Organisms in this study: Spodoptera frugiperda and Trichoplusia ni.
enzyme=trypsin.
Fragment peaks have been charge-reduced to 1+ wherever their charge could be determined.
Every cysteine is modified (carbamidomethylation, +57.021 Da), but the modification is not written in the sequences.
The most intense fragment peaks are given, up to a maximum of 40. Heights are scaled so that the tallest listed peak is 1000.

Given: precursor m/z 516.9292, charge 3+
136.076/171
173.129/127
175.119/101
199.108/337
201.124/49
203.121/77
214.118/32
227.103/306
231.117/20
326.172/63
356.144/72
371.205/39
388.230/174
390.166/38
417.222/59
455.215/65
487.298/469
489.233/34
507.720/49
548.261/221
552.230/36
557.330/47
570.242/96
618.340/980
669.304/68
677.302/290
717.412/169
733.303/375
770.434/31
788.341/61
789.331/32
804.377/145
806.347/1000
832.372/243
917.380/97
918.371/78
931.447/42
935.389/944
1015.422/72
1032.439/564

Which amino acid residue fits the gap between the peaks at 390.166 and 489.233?
The match is valine (V): gap 99.067, residue mass 99.068.

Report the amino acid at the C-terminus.
Arginine, i.e. R.

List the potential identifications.
YPEVEDVVMVNVR [secure, 99%]

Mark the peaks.
imm Y 136.076 | y1 175.119 | internal PEV 326.172 | y3-NH3 371.205 | y3 388.230 | b3 390.166 | internal PEVE 455.215 | y4 487.298 | b4 489.233 | internal PEVED 570.242 | y5 618.340 | y6 717.412 | b6 733.303 | a7 804.377 | b7 832.372 | b8 931.447

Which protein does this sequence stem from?
Eukaryotic translation initiation factor 2 subunit 1 (LOC118277519, Q8I6Y8, Spodoptera frugiperda), residues 12 to 24; it is shared, with other genes numbering 1.